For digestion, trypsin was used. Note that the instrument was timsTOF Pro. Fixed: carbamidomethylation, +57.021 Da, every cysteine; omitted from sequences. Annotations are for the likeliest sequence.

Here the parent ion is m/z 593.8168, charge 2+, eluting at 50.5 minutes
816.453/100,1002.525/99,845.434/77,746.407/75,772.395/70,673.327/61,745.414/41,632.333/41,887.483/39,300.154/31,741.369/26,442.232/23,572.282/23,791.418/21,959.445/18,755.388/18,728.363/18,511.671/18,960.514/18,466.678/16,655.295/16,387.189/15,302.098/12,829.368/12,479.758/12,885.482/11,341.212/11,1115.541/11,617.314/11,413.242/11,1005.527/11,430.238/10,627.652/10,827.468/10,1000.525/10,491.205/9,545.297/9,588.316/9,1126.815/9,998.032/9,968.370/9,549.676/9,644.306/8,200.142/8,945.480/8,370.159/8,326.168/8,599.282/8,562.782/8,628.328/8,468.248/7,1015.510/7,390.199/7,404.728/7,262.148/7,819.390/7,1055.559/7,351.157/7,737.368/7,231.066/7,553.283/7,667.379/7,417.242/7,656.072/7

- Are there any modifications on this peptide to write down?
  None to report.

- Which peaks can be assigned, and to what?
  b3+ at 300.154, y3+ at 417.242, b5+ at 442.232, y4+ at 545.297, y5+ at 632.333, y6+ at 745.414, y7+ at 816.453, y8+ at 887.483, y9+ at 1002.525

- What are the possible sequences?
  ALDAALSQIER
Certainty: 0.99

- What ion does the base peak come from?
  m/z 816.453 is assigned as y7+, that is, the last 7 residues (ALSQIER), charge 1+.

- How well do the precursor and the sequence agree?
  Error -13.7 ppm vs. calculated m/z 593.8250.